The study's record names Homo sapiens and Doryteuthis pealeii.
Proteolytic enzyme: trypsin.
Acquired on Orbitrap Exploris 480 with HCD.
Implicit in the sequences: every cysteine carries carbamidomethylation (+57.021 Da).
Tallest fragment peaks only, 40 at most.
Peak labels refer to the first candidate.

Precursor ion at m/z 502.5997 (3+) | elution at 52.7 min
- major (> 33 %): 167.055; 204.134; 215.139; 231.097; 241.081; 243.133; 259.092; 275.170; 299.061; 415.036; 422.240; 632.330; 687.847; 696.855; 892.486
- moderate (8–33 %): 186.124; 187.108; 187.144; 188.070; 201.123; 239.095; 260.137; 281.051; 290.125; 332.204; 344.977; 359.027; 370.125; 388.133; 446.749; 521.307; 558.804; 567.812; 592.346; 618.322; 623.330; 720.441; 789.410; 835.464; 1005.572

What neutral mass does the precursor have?
It is 1504.777 Da, since (m/z − 1.00728) × 3 gives that value.

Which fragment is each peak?
186.12 (y2-H2O), 187.11 (y2-NH3), 204.13 (y2), 215.14 (a2), 231.10 (internal EE-CO), 241.08 (internal EE-H2O), 243.13 (b2), 259.09 (internal EE), 275.17 (y3), 370.13 (internal EEE-H2O), 388.13 (internal EEE), 422.24 (y4), 446.75 (y9++), 521.31 (y5), 558.80 (y11-H2O++), 567.81 (y11++), 592.35 (y6), 623.33 (y12-H2O++), 632.33 (y12++), 687.85 (y13-H2O++), 696.86 (y13++), 720.44 (y7), 835.46 (y8), 892.49 (y9), 1005.57 (y10)

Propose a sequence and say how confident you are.
IEEELGDKAVFAGK
Certainty: very high